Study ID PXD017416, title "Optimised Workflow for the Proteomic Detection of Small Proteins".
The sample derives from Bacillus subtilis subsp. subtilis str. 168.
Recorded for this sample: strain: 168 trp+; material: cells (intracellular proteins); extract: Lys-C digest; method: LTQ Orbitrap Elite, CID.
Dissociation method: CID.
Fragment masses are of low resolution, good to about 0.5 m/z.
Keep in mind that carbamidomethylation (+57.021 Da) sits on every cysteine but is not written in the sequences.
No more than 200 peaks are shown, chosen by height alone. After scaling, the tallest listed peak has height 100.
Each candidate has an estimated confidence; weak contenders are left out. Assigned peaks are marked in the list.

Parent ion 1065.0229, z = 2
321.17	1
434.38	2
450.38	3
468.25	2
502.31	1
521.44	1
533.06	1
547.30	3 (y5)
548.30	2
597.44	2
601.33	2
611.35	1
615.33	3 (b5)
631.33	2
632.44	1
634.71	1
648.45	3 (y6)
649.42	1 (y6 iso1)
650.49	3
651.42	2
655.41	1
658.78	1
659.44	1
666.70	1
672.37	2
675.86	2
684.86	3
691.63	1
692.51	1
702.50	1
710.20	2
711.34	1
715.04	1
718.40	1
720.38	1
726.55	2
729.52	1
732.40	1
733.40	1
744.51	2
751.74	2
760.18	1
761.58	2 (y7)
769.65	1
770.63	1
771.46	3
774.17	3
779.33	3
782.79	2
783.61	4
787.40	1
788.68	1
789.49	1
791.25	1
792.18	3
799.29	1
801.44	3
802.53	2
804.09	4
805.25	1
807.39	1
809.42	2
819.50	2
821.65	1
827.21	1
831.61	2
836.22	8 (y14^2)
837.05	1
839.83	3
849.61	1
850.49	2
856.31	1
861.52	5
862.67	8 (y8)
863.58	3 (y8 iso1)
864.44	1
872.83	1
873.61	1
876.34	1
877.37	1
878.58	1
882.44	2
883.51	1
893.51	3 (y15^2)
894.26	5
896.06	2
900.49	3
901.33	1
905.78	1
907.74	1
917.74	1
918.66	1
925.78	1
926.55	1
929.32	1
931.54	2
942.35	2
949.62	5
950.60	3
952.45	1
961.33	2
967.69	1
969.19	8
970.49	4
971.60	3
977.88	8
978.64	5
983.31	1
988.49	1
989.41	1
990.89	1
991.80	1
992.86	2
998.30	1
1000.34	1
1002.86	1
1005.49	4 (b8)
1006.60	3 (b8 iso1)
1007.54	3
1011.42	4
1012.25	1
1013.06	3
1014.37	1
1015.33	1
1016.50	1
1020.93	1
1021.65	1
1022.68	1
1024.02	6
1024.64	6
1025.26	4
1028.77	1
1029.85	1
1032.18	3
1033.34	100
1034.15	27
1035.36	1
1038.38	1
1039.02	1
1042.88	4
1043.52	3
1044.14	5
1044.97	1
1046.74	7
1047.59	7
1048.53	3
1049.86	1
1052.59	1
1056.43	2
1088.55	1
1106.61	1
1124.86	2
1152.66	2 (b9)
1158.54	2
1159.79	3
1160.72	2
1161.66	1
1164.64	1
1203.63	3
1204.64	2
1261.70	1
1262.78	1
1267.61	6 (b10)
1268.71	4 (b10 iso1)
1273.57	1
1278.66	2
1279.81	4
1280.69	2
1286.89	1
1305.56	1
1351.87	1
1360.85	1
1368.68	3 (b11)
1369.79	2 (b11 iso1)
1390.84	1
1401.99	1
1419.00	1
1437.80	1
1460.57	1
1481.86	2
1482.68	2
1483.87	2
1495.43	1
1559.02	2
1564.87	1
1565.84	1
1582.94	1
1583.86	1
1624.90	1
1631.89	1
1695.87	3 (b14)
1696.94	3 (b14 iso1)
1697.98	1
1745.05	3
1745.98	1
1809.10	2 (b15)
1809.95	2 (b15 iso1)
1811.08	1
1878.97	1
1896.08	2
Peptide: TLEDRNFEM(+15.99)DTLTLLSSK (confident)
Mods: oxidation on M9 | Elemental formula: C90H149N23O34S | Monoisotopic mass: 2128.0358 Da | Organism: Bacillus subtilis | Neutral mass: 2128.031 Da | Order not shown by the fragments: T1-E3, N6-E8, S16-K18